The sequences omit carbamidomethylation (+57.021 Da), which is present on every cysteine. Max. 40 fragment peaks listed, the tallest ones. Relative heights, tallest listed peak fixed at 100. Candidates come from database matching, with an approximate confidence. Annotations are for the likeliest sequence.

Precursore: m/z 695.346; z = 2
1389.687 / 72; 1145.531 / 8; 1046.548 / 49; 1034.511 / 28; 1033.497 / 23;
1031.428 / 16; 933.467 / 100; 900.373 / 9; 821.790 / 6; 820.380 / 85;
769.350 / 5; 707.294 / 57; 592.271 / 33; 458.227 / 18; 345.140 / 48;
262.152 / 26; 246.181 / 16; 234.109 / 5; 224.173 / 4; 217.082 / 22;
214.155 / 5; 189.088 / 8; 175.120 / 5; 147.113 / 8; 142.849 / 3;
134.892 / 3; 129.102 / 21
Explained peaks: 147.113: y1, 246.181: y2, 1033.497: y9, 769.350: b7, 900.373: b8, 1031.428: b9, 129.102: y1-18, 1389.687: precursor
Best hit: KNNPEEGMMLVK - 0.90
Mods: none | Molecular formula: C58H100N16O19S2 | Theoretical neutral mass: 1388.6792 Da | Bonds covered: 6 of 11 | Precursor neutral mass: 1388.677 Da

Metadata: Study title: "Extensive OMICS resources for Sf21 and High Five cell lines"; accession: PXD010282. Species in the dataset: Spodoptera frugiperda and Trichoplusia ni. The digestion used trypsin. Note that fragments of known charge are reported as if singly charged.